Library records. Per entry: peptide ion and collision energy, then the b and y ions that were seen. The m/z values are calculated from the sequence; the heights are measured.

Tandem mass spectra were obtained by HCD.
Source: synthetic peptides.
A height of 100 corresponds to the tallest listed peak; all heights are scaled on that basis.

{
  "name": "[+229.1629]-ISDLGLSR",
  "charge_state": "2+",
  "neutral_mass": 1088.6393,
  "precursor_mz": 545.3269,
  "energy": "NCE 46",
  "Mz": [175.119, 262.151, 343.254, 375.235, 430.286, 432.257, 658.397, 660.367, 715.419, 747.400, 828.503],
  "intensity": [100, 16, 30, 5, 19, 13, 32, 7, 88, 20, 6],
  "ann": ["y1", "y2", "b1", "y3", "b2", "y4", "b4", "y6", "b5", "y7", "b6"]
}

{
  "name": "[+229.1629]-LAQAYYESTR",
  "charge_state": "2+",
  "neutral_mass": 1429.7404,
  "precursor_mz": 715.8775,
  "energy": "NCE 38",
  "Mz": [175.119, 276.167, 328.156, 343.254, 363.199, 414.291, 492.241, 542.350, 613.387, 655.305, 776.450, 818.368, 889.405, 939.514, 1017.464, 1068.556, 1088.501, 1155.588, 1256.636],
  "intensity": [77, 16, 8, 88, 60, 58, 9, 66, 100, 14, 81, 17, 31, 28, 26, 31, 75, 8, 16],
  "ann": ["y1", "y2", "y5(2+)", "b1", "y3", "b2", "y4", "b3", "b4", "y5", "b5", "y6", "y7", "b6", "y8", "b7", "y9", "b8", "b9"]
}

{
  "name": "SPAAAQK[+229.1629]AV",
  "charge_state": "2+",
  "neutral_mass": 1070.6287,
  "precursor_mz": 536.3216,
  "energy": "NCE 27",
  "Mz": [185.092, 256.129, 327.166, 398.203, 442.264, 477.782, 492.806, 526.262, 546.381, 674.440, 745.477, 816.514, 887.551],
  "intensity": [24, 68, 59, 41, 100, 80, 31, 14, 45, 67, 73, 43, 30],
  "ann": ["b2", "b3", "b4", "b5", "b7(2+)", "b8(2+)", "y8(2+)", "b6", "y3", "y4", "y5", "y6", "y7"]
}

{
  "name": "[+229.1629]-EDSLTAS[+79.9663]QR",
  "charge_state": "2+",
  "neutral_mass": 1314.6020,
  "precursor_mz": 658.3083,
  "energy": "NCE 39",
  "Mz": [175.119, 303.178, 359.213, 474.240, 561.272, 674.356, 775.404, 846.441],
  "intensity": [100, 15, 45, 39, 17, 24, 20, 4],
  "ann": ["y1", "y2", "b1", "b2", "b3", "b4", "b5", "b6"]
}

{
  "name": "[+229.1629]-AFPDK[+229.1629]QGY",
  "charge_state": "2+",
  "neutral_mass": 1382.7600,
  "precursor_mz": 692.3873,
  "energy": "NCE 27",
  "Mz": [301.207, 448.276, 468.753, 509.310, 542.287, 573.340, 601.850, 660.355, 724.419, 839.446, 936.499, 1083.567],
  "intensity": [40, 58, 4, 13, 9, 29, 15, 74, 82, 4, 100, 48],
  "ann": ["b1", "b2", "y6(2+)", "b5(2+)", "y7(2+)", "b6(2+)", "b7(2+)", "b4", "y4", "y5", "y6", "y7"]
}